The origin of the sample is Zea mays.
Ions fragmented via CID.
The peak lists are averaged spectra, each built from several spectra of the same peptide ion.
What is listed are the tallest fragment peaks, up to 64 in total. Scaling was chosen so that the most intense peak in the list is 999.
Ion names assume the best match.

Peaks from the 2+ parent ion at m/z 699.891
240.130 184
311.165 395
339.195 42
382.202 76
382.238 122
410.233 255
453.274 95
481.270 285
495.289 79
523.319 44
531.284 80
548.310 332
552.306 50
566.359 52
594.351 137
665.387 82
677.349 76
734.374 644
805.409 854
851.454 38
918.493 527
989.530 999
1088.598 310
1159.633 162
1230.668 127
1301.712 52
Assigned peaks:
548.310 → y4
677.349 → y5 +E
734.374 → y6 +G
805.409 → y7 +A
918.493 → y8 +L
989.530 → y9 +A
1088.598 → y10 +V
1159.633 → y11 +A
1230.668 → y12 +A
1301.712 → y13 +A
240.130 → b3 +PAA
311.165 → b4 +A
410.233 → b5 +V
481.270 → b6 +A
594.351 → b7 +L
665.387 → b8 +A
851.454 → b10 +GE
531.284 → y4-NH3
382.238 → a5
453.274 → a6
566.359 → a7
Sequence: PAAAVALAGEPLYR (99%)
Mods: none; Calculated mass: 1397.7667 Da; Bond coverage: 10 of 13; Order taken from the database: P11-R14